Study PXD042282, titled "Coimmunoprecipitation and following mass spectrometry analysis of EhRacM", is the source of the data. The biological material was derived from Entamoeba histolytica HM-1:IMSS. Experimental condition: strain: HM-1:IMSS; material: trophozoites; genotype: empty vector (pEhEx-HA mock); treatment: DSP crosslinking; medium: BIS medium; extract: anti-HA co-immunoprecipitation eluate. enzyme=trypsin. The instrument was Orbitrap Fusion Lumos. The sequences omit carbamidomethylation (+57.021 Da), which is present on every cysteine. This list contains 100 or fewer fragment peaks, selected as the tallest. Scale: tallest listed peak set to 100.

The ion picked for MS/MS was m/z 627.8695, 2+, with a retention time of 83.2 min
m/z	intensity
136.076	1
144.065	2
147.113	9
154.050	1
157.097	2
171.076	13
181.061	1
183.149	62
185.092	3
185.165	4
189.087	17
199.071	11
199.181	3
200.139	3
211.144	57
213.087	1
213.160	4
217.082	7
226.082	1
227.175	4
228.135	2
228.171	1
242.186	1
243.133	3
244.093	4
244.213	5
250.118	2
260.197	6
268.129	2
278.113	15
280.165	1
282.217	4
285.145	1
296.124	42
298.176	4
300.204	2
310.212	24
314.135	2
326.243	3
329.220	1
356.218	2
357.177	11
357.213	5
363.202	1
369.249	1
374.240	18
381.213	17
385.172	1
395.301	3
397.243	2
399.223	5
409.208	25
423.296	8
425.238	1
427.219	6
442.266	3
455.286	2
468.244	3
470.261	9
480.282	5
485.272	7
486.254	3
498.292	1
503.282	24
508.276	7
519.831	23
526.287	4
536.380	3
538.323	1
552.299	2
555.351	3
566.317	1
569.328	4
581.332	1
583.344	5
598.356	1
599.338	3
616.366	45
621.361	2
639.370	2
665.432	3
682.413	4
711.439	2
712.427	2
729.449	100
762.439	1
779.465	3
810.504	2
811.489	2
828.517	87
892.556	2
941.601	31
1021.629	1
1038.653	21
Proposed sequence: ESPLVLLENLK
Confidence in the match: 99%
PTMs: none | Chemical formula: C57H99N13O18 | Theoretical neutral mass: 1253.7231 Da | Precursor mass error: +1.1 ppm | Intensity explained: 86% | Bonds covered: 9 of 10 | Source protein: Ubiquitin-activating enzyme, putative (EHI_020270, C4M7T9) | Position in protein: 630-640 | Organism: Entamoeba histolytica | Order not fixed by the main ion series: E1-S2
Peak assignments: 147.113 y1; 157.097 internal-SP-CO; 183.149 internal-PL-CO; 185.092 internal-SP; 185.165 internal-LV-CO; 189.087 a2; 199.071 b2-H2O; 199.181 internal-LL-CO; 200.139 internal-NL-CO; 211.144 internal-PL; 213.160 internal-LV; 217.082 b2; 226.082 internal-EN-H2O; 227.175 internal-LL; 228.135 internal-NL; 242.186 y2-H2O; 243.133 internal-LE; 244.093 internal-EN; 260.197 y2; 280.165 internal-SPL-H2O; 296.124 b3-H2O; 298.176 internal-SPL; 310.212 internal-PLV; 314.135 b3; 326.243 internal-LVL; 356.218 internal-LLE; 357.177 internal-LEN; 357.213 y3-NH3; 374.240 y3; 397.243 internal-SPLV; 399.223 a4; 409.208 b4-H2O; 423.296 internal-PLVL; 427.219 b4; 455.286 internal-VLLE; 470.261 internal-LLEN; 485.272 y4-H2O; 486.254 y4-NH3; 498.292 a5; 503.282 y4; 508.276 b5-H2O; 519.831 y9^2+; 526.287 b5; 536.380 internal-PLVLL; 598.356 y5-H2O; 599.338 y5-NH3; 616.366 y5; 621.361 b6-H2O; 639.370 b6; 711.439 y6-H2O; 712.427 y6-NH3; 729.449 y6; 810.504 y7-H2O; 811.489 y7-NH3; 828.517 y7; 941.601 y8; 1021.629 y9-NH3; 1038.653 y9